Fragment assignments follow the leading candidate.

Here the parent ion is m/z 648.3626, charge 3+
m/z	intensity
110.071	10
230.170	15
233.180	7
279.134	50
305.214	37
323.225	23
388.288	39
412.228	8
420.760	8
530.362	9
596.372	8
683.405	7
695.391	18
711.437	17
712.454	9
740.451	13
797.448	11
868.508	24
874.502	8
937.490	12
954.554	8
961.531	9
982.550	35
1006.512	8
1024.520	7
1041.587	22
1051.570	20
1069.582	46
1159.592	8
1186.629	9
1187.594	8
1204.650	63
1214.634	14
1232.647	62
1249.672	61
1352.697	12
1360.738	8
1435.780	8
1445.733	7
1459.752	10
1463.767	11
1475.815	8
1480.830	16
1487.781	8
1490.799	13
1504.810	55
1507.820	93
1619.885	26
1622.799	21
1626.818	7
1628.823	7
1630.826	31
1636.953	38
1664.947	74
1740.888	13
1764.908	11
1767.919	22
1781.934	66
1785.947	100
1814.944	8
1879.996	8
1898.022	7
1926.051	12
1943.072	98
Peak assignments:
1943.072: parent
1664.947: b9
1204.650: a8
1232.647: b8
279.134: y2
1069.582: b7
1636.953: a9
305.214: cleaved tag
982.550: b6
868.508: b5
1041.587: a7
1051.570: b7-H2O
711.437: y3
1214.634: b8-H2O
740.451: b4
797.448: int NSYK[TMTpro]
110.071: immonium H
712.454: a4
961.531: y5
874.502: y4
954.554: a6
683.405: int SYK[TMTpro]
ID: [TMTpro]-R[Dimethyl]GGHQNSYK[TMTpro]PY
Confidence in the match: 0.85
Elemental formula: C75[13C]14H137N21[15N]4O23

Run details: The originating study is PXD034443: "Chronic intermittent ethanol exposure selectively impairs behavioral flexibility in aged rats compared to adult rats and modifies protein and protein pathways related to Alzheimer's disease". Organism of origin: Rattus norvegicus. Digestion was done with trypsin. Instrument: Q Exactive HF.